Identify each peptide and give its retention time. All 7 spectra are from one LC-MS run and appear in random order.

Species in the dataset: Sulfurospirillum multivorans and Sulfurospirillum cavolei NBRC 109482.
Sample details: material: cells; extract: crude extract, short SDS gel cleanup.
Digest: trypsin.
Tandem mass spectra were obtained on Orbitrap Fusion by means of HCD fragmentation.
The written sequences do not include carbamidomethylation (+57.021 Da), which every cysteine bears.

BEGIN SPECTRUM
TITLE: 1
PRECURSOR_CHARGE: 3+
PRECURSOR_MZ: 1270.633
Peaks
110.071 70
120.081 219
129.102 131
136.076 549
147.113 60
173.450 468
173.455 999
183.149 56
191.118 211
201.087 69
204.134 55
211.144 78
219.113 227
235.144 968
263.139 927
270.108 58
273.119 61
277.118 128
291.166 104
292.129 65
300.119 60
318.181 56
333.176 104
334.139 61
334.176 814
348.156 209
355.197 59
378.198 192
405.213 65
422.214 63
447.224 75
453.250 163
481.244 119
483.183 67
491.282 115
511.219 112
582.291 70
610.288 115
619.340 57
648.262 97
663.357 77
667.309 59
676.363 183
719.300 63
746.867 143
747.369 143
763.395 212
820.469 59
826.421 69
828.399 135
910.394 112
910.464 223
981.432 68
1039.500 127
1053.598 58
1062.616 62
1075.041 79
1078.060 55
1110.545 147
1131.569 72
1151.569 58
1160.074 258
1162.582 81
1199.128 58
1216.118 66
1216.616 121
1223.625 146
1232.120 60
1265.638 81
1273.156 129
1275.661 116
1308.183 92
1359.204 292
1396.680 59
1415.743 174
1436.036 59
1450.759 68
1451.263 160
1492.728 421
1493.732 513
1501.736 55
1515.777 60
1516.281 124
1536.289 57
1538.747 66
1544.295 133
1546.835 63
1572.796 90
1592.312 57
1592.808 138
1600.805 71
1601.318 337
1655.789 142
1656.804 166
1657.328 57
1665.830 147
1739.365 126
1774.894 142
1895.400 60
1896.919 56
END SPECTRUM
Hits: {"YVAFEGGGEALTALLGNHIQIYPGDIAEFSGQLSSGK": "90%"}
Identified fragments:
a(2)+ 235.14
b(2)+ 263.14
b(3)+ 334.18
imm(Y) 136.08
y(15)+ M+1 1493.73
y(15)+ 1492.73
AF internal 219.11
y(9)+ 910.46
imm(F) 120.08
y(8)+ 763.40
AF-CO internal 191.12
AFE internal 348.16
y(4)+ 378.20
y(7)+ 676.36
y(16)+ M+1 1656.80
a(4)+ 453.25
y(28)++ M+1 1451.26
y(11)+ 1110.55
y(12)+ 1223.63
y(15)++ M+1 747.37
y(15)++ 746.87
y(16)+ 1655.79
y(32)-NH3++ M+1 1592.81
y(16)++ 828.40
y(1)-H2O+ 129.10
FE internal 277.12
y(10)+ 1039.50
y(23)++ M+1 1216.62
b(4)+ 481.24
y(5)+ 491.28
b(5)+ 610.29
b(9)+ 910.39
y(3)+ 291.17
y(25)++ 1308.18
y(9)-NH3++ 447.22
y(32)++ 1600.81
a(5)+ 582.29
imm(H) 110.07
EA internal 201.09
b(10)+ 981.43
y(28)++ 1450.76
y(23)++ 1216.12
FSG internal 292.13
QIY internal 405.21
LGNH internal 422.21
SGQ internal 273.12
FEG internal 334.14
y(1)+ 147.11
b(6)+ 667.31
PGD internal 270.11
y(6)+ 619.34
y(32)-NH3++ 1592.31
y(18)+ 1896.92
VAF internal 318.18
b(21)++ 1078.06
y(2)+ 204.13
RT: 92.9 min

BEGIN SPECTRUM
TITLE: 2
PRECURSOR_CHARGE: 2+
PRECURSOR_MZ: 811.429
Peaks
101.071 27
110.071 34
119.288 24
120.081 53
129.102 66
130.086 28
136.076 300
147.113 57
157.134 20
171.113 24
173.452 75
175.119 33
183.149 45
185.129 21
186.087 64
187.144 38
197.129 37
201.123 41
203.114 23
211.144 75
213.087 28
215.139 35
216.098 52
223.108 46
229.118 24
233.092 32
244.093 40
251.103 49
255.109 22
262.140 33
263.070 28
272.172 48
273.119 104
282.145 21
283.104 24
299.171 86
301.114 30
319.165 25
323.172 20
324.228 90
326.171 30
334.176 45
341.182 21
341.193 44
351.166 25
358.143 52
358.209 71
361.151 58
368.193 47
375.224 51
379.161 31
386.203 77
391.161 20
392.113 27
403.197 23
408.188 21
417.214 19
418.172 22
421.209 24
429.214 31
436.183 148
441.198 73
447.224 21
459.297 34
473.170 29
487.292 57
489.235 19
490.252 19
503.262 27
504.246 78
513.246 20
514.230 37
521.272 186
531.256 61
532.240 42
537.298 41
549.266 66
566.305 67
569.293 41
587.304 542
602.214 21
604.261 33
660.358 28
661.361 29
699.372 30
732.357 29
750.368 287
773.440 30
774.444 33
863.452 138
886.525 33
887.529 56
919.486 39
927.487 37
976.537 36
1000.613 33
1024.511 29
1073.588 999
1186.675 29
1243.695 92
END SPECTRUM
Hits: {"YSQGLPIIYPDLDK": "99%"}
Identified fragments:
y(9)+ 1073.59
y(5)+ 587.30
imm(Y) 136.08
y(6)+ 750.37
a(5)+ 521.27
b(4)+ 436.18
y(7)+ 863.45
SQG internal 273.12
y(11)+ 1243.70
LPI internal 324.23
QGL internal 299.17
SQGL internal 386.20
LP internal 211.14
PDLD internal 441.20
b(5)+ 549.27
y(1)-H2O+ 129.10
QG internal 186.09
b(5)-H2O+ 531.26
b(3)-H2O+ 361.15
y(1)+ 147.11
PIIY internal 487.29
SQ internal 216.10
y(3)+ 375.22
b(2)+ 251.10
a(2)+ 223.11
LP-CO internal 183.15
b(5)-NH3+ 532.24
DL-CO internal 201.12
y(9)++ 537.30
y(5)-H2O+ 569.29
y(8)+ 976.54
y(2)+ 262.14
b(2)-H2O+ 233.09
b(3)+ 379.16
PDL internal 326.17
PIIYPD internal 699.37
y(10)+ 1186.68
y(6)-H2O+ 732.36
y(1)-NH3+ 130.09
PD internal 213.09
imm(Q) 101.07
a(3)+ 351.17
GL internal 171.11
DL internal 229.12
SQG-H2O internal 255.11
b(4)-H2O+ 418.17
a(4)+ 408.19
IYPD internal 489.24
y(4)+ 490.25
RT: 65.5 min

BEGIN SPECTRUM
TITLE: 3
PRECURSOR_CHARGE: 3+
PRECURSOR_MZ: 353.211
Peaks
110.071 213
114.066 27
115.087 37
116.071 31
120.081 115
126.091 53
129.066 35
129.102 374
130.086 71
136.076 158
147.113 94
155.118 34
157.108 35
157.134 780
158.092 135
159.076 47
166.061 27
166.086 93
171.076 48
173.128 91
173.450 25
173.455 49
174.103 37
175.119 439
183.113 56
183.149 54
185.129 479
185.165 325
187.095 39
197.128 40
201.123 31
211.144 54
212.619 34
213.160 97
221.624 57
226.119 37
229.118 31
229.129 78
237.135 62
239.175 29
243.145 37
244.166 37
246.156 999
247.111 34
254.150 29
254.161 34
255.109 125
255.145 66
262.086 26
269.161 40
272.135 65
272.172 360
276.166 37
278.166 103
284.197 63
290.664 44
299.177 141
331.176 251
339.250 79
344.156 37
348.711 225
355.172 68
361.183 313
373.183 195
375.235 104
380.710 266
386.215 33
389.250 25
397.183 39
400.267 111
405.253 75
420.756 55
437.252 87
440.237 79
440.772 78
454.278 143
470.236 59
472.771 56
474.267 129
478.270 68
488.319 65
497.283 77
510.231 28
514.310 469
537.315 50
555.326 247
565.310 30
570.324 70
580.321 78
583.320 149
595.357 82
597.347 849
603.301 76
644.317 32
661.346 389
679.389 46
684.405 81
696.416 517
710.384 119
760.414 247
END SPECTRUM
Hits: {"IALVM[+15.9949]NKPR": "99%"}
Identified fragments:
y(5)-CH4SO+ 597.35
a(2)+ 157.13
y(6)-CH4SO+ 696.42
b(2)+ 185.13
y(4)+ 514.31
y(1)+ 175.12
y(5)+ 661.35
y(2)+ 272.17
y(6)++ 380.71
y(5)++ 331.18
y(6)+ 760.41
y(6)-CH4SO++ 348.71
y(5)-CH4SO++ 299.18
y(1)-NH3+ 158.09
y(3)+ 400.27
y(7)++ 437.25
y(8)-CH4SO++ 440.77
y(4)-NH3+ 497.28
y(7)-CH4SO++ 405.25
y(2)-NH3+ 255.15
ALV internal 284.20
y(8)++ 472.77
y(1)-H2O+ 157.11
y(2)-H2O+ 254.16
y(5)-NH3+ 644.32
RT: 23.3 min

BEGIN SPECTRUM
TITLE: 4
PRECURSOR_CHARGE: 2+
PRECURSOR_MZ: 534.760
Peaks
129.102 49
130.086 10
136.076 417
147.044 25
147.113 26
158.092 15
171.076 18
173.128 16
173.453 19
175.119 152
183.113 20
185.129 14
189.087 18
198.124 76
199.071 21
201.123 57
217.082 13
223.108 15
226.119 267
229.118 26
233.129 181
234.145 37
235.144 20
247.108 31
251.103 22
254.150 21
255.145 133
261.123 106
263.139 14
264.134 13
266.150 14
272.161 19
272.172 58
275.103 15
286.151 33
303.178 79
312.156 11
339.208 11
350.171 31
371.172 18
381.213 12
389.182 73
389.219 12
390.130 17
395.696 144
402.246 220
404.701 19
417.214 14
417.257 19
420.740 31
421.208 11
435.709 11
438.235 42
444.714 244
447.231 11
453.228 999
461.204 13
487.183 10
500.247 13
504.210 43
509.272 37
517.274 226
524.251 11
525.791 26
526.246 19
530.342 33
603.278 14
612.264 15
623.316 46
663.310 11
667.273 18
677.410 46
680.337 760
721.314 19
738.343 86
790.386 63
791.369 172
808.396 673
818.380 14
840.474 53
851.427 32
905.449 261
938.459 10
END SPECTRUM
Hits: {"YPQYDVQR": "99%"}
Identified fragments:
y(7)++ 453.23
y(5)+ 680.34
y(6)+ 808.40
imm(Y) 136.08
PQ internal 226.12
y(7)+ 905.45
y(7)-NH3++ 444.71
y(4)+ 517.27
y(3)+ 402.25
a(2)+ 233.13
y(6)-NH3+ 791.37
y(1)+ 175.12
y(6)-H2O++ 395.70
b(2)+ 261.12
y(2)+ 303.18
PQ-CO internal 198.12
b(3)+ 389.18
y(6)-H2O+ 790.39
PQYD internal 504.21
y(2)-NH3+ 286.15
y(6)++ 404.70
p-NH3++ 526.25
b(5)+ 667.27
b(3)-H2O+ 371.17
y(1)-NH3+ 158.09
PQYDV internal 603.28
y(4)-NH3+ 500.25
y(5)-NH3+ 663.31
RT: 28.4 min

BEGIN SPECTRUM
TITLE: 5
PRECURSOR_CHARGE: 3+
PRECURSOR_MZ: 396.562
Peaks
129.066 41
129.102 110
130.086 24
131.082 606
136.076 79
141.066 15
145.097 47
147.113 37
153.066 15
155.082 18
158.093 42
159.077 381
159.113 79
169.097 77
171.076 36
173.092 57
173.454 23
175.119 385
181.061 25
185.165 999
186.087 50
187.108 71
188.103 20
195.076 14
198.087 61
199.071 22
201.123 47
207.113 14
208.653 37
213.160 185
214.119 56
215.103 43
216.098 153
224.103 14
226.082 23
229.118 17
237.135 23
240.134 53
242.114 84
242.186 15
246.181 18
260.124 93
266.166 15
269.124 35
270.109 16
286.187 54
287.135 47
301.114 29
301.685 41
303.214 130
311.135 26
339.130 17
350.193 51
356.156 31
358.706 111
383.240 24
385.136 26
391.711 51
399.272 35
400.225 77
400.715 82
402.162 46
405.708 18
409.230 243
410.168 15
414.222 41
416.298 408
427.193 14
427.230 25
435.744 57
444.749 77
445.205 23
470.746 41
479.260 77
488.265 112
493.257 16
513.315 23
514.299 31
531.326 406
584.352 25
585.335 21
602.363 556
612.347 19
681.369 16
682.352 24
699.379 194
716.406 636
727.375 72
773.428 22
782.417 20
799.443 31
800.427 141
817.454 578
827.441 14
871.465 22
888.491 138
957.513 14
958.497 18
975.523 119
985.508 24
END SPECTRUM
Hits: {"IVSATNADIKR": "99%"}
Identified fragments:
a(2)+ 185.17
y(6)+ 716.41
SA-CO internal 131.08
y(7)+ 817.45
y(5)+ 602.36
y(3)+ 416.30
y(4)+ 531.33
y(1)+ 175.12
SA internal 159.08
y(7)++ 409.23
y(6)-NH3+ 699.38
b(2)+ 213.16
TN internal 216.10
y(7)-NH3+ 800.43
y(8)+ 888.49
y(2)+ 303.21
y(9)+ 975.52
y(9)++ 488.27
y(6)++ 358.71
SAT internal 260.12
SAT-H2O internal 242.11
y(7)-NH3++ 400.72
VS-CO internal 159.11
y(8)++ 444.75
y(9)-H2O++ 479.26
VS-H2O internal 169.10
y(7)-H2O++ 400.23
VS internal 187.11
TN-H2O internal 198.09
y(8)-H2O++ 435.74
AT internal 173.09
y(2)-NH3+ 286.19
y(6)-NH3++ 350.19
NA internal 186.09
AT-CO internal 145.10
DI-CO internal 201.12
ATN internal 287.14
TNAD internal 402.16
y(1)-NH3+ 158.09
y(5)++ 301.69
y(3)++ 208.65
ATN-H2O internal 269.12
y(3)-NH3+ 399.27
y(7)-H2O+ 799.44
y(4)-NH3+ 514.30
NAD internal 301.11
y(5)-H2O+ 584.35
y(4)-H2O+ 513.32
y(8)-NH3+ 871.47
y(5)-NH3+ 585.34
TN-CO internal 188.10
y(9)-NH3+ 958.50
AT-H2O internal 155.08
DI internal 229.12
y(4)++ 266.17
IK internal 242.19
SA-H2O internal 141.07
y(9)-H2O+ 957.51
RT: 21.0 min

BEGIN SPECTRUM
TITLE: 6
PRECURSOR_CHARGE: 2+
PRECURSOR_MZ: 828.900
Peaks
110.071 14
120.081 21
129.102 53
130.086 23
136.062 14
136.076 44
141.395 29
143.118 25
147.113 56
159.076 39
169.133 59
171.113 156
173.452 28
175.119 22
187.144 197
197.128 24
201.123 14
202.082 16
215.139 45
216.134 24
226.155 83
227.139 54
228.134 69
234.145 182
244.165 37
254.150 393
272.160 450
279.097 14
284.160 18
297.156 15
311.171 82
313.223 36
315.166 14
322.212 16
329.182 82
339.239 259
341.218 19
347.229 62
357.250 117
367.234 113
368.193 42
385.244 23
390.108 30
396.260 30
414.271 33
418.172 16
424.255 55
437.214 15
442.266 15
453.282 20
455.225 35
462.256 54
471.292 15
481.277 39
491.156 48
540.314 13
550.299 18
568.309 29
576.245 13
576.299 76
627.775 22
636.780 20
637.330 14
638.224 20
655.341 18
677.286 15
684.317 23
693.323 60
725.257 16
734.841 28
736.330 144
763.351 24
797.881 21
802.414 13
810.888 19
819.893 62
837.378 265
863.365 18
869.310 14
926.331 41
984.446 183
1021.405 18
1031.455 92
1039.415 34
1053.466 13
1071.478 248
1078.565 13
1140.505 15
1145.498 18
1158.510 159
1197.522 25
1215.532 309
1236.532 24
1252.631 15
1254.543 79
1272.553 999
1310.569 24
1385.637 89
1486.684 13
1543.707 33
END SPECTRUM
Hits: {"IGTIGGSSFTCNDISK": "99%"}
Identified fragments:
y(12)+ 1272.55
b(3)+ 272.16
b(3)-H2O+ 254.15
y(11)+ 1215.53
y(7)+ 837.38
y(9)+ 1071.48
TI-CO internal 187.14
y(8)+ 984.45
y(2)+ 234.15
y(10)+ 1158.51
b(2)+ 171.11
y(6)+ 736.33
a(4)+ 357.25
b(4)-H2O+ 367.23
y(13)+ 1385.64
GTIG internal 329.18
y(12)-H2O+ 1254.54
y(5)+ 576.30
IGG internal 228.13
y(3)+ 347.23
p-H2O++ 819.89
y(13)++ 693.32
y(1)+ 147.11
b(5)-H2O+ 424.26
y(4)+ 462.26
y(1)-H2O+ 129.10
TCND internal 491.16
TI internal 215.14
GT internal 159.08
b(6)-H2O+ 481.28
a(3)+ 244.17
a(5)+ 414.27
y(15)+ 1543.71
CND internal 390.11
b(7)-H2O+ 568.31
y(14)-H2O++ 734.84
a(2)+ 143.12
y(11)-H2O+ 1197.52
TI-H2O internal 197.13
b(13)+ 1310.57
y(2)-H2O+ 216.13
y(15)-H2O++ 763.35
y(1)-NH3+ 130.09
b(4)+ 385.24
y(13)-H2O++ 684.32
y(12)-H2O++ 627.78
imm(F) 120.08
y(12)++ 636.78
b(8)-H2O+ 655.34
GGS internal 202.08
b(5)+ 442.27
y(10)-H2O+ 1140.51
IS internal 201.12
IGGS internal 315.17
y(9)-H2O+ 1053.47
b(9)-H2O+ 802.41
y(14)+ 1486.68
RT: 44.8 min

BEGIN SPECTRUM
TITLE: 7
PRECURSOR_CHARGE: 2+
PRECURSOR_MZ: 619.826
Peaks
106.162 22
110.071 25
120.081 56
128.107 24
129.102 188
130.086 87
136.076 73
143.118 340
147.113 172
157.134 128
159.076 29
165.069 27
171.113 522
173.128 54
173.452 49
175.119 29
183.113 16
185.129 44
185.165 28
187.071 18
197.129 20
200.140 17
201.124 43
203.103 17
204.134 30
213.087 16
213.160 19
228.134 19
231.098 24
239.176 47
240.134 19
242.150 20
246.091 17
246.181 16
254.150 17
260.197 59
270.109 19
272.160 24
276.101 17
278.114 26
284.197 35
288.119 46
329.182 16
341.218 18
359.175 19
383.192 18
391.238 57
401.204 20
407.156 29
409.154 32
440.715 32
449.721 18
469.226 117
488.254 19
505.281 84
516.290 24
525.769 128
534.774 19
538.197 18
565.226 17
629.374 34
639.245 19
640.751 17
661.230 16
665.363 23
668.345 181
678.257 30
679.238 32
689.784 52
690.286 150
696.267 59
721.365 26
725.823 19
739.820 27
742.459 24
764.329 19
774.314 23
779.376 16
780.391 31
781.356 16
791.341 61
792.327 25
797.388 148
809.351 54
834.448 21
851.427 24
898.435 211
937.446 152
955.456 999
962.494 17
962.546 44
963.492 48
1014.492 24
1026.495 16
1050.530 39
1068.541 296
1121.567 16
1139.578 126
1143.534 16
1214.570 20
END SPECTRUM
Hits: {"VAIGTEYNMIK": "99%"}
Identified fragments:
y(8)+ 955.46
b(2)+ 171.11
a(2)+ 143.12
y(9)+ 1068.54
y(7)+ 898.44
y(1)-H2O+ 129.10
y(5)+ 668.35
y(1)+ 147.11
y(8)-H2O+ 937.45
y(6)+ 797.39
y(9)-H2O++ 525.77
AI-CO internal 157.13
y(10)+ 1139.58
y(8)-H2O++ 469.23
y(1)-NH3+ 130.09
y(4)+ 505.28
imm(Y) 136.08
y(2)+ 260.20
y(3)+ 391.24
GTE internal 288.12
AI internal 185.13
y(9)-H2O+ 1050.53
b(3)+ 284.20
YNM internal 409.15
y(7)-H2O++ 440.72
EYN internal 407.16
GT internal 159.08
YN internal 278.11
IGT internal 272.16
TE internal 231.10
AIG internal 242.15
IGTE internal 401.20
y(4)-NH3+ 488.25
GTE-H2O internal 270.11
y(9)++ 534.77
NMI internal 359.18
EYNM internal 538.20
b(4)+ 341.22
y(7)++ 449.72
TE-CO internal 203.10
NM internal 246.09
IGT-H2O internal 254.15
y(6)-H2O+ 779.38
TE-H2O internal 213.09
y(10)-H2O+ 1121.57
RT: 45.2 min